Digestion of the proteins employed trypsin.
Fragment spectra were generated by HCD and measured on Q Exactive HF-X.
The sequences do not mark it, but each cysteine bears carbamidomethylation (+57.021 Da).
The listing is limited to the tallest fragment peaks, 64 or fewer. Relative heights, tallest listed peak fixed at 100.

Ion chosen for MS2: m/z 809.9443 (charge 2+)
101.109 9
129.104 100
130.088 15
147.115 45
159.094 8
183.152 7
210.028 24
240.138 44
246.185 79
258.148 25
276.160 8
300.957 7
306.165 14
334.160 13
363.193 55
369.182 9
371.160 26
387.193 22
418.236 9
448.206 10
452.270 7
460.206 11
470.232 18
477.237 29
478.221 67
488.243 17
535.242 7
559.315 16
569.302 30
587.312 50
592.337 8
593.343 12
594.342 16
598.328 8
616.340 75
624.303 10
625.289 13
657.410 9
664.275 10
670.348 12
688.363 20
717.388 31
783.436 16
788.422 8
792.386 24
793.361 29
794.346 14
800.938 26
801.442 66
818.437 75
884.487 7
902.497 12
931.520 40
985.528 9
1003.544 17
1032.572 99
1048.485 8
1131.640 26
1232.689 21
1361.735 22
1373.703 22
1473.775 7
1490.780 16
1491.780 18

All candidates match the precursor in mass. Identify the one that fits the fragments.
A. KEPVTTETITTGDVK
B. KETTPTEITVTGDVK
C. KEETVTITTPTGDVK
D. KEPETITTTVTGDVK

KEETVTITTPTGDVK (C). b and y ions with a match: 7 for A, 7 for B, 21 for C and 7 for D.

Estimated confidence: confident
Annotation: a1 101.109, y1-H2O 129.104, y1-NH3 130.088, y1 147.115, b2-H2O 240.138, y2 246.185, b2 258.148, b3-H2O 369.182, PTGD internal 371.160, b3 387.193, y4 418.236, b4-H2O 470.232, b4 488.243, a5 559.315, b5-H2O 569.302, b5 587.312, y6-H2O 598.328, y6 616.340, b6-H2O 670.348, b6 688.363, y7 717.388, b7-H2O 783.436, parent-H2O++ 800.938, b7 801.442, y8 818.437, b8-H2O 884.487, b8 902.497, y9 931.520, b9-H2O 985.528, b9 1003.544, y10 1032.572, y11 1131.640, y12 1232.689, y13 1361.735, b13 1373.703, y14 1490.780, y14 M+1 1491.780